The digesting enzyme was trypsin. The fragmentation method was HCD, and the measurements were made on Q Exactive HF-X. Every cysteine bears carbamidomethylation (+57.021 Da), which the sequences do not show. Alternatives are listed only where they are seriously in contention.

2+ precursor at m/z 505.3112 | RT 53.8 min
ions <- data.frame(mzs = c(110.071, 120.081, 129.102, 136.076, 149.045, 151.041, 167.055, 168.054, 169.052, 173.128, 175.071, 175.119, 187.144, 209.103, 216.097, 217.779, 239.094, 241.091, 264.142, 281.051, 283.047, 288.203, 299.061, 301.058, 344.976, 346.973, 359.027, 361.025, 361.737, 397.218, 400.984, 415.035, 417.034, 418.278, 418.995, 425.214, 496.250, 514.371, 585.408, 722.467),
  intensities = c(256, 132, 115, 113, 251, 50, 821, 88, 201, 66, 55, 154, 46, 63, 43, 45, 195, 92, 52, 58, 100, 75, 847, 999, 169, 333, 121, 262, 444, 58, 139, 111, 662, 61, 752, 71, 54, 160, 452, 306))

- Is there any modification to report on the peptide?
  Negative.

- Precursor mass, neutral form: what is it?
  The calculation (m/z − 1.00728) × 2 returns 1008.608 Da.

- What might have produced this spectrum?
  SSIHALLLR
Confidence: firm, 99%

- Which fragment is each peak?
  585.408 y5 | 361.737 y6(2+) | 722.467 y6 | 110.071 imm(H) | 514.371 y4 | 175.119 y1 | 288.203 y2 | 425.214 b4 | 418.278 y7(2+) | 397.218 a4 | 175.071 b2 | 496.250 b5

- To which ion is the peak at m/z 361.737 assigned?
  The ion at m/z 361.737 is y6(2+), corresponding to the last 6 residues (HALLLR), charge 2+.

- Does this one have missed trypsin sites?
  None present.

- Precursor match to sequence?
  The mass error is -0.2 ppm, as the calculated m/z is 505.3113.

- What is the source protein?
  Atp-binding cassette transporter (A0A0F7SMQ2), residues 141 to 149.